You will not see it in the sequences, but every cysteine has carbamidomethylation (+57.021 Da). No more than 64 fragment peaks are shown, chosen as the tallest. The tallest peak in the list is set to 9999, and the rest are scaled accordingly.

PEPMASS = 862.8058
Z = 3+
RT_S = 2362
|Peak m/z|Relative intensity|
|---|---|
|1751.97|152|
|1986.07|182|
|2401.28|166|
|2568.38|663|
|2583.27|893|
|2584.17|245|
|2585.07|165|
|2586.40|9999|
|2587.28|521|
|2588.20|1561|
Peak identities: y17 at 1751.97; y19 at 1986.07; y23 at 2401.28; p at 2586.40
Ranked matches:
1) GKTNSISFPATVSHDKGVISLVSNK, probability 0.60
Measured neutral mass: 2585.396 Da

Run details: Species sampled: Chryseobacterium nematophagum. Experimental condition: material: culture supernatant (secreted proteins); time: overnight culture; extract: TCA precipitation. Enzyme: trypsin. Mass spectrometer: timsTOF HT.